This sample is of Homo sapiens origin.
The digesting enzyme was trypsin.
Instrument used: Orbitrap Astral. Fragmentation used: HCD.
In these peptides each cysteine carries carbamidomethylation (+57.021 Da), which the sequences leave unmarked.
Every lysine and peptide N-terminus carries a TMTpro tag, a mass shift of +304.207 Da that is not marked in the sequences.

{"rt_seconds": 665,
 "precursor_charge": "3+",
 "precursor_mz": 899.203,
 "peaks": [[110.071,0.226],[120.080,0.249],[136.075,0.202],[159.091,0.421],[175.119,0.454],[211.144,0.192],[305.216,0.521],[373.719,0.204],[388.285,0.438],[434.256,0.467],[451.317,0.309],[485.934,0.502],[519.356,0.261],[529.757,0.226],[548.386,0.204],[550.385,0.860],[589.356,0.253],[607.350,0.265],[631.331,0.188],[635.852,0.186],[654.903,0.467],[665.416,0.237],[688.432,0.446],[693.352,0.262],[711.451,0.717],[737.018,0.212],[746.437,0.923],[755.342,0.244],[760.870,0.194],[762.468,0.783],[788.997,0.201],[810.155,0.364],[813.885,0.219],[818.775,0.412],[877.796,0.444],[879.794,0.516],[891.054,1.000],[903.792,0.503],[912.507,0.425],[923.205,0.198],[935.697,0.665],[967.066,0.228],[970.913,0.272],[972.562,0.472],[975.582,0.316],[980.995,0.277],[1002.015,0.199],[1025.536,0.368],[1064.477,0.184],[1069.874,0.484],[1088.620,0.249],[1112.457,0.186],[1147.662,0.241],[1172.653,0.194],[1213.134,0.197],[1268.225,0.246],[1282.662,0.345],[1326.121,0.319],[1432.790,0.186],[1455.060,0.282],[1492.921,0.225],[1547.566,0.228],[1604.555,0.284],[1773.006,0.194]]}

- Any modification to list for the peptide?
  Negative.

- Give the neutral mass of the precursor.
  2694.587 Da, where the mass equals 3 times (m/z − 1.00728).

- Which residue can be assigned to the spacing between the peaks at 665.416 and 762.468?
  A residue mass of 97.053, that of proline (P), matches the observed gap of 97.052.

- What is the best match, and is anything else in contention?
  EVVNIQTWINKPDVK
Assignment confidence: 0.99

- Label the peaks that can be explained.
  b4 = 746.44, y2 = 550.39, y4 = 762.47, y7^2 = 711.45, cleaved tag = 305.22, y6^2 = 654.90, b1 = 434.26, immonium W = 159.09, y11^2 = 975.58, y1 = 451.32, b7 = 1088.62, y3 = 665.42, y11-NH3^2 = 967.07

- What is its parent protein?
  TBC1 domain family member 23 (TBC1D23, Q9NUY8), residues 577 to 591.

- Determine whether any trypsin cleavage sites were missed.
  Zero missed sites.

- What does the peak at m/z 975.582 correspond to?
  m/z 975.582 represents y11^2, namely the last 11 residues (IQTWINKPDVK), charge 2+.